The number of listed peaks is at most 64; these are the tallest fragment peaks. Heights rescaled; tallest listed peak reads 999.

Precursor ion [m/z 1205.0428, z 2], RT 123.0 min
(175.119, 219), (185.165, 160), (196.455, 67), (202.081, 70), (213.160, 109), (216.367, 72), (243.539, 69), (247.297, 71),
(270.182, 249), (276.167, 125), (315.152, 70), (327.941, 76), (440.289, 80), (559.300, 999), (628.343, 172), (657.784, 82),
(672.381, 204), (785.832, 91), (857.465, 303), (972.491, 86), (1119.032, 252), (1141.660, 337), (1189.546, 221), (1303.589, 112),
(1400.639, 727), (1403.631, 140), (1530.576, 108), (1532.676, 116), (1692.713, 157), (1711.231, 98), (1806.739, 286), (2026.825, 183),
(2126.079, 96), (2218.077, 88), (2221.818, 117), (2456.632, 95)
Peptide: IVGIGYN(+0.98)C(+57.02)MPNGC(+57.02)DGQLPWTR, probability 30%; alternatively IVGIGYNC(+57.02)MPN(+0.98)GC(+57.02)DGQLPWTR, probability 5%
Explained peaks under the best match:
(175.119, 219) "y1", (185.165, 160) "a2", (196.455, 67) "?", (202.081, 70) "?", (213.160, 109) "b2", (216.367, 72) "?", (243.539, 69) "?", (247.297, 71) "?",
(270.182, 249) "b3", (276.167, 125) "y2", (315.152, 70) "?", (327.941, 76) "?", (440.289, 80) "b5", (559.300, 999) "y4", (628.343, 172) "?", (657.784, 82) "?",
(672.381, 204) "y5", (785.832, 91) "?", (857.465, 303) "y7", (972.491, 86) "y8", (1119.032, 252) "?", (1141.660, 337) "?", (1189.546, 221) "y10", (1303.589, 112) "y11",
(1400.639, 727) "y12", (1403.631, 140) "?", (1530.576, 108) "?", (1532.676, 116) "?", (1692.713, 157) "?", (1711.231, 98) "?", (1806.739, 286) "y15", (2026.825, 183) "y17",
(2126.079, 96) "?", (2218.077, 88) "?", (2221.818, 117) "?", (2456.632, 95) "?"

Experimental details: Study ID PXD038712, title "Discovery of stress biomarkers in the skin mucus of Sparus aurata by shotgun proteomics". organism=Sparus aurata. The sample: material: skin mucus; treatment: hypoxia. Proteins were subjected to digestion with trypsin. The instrument in this experiment was Q Exactive.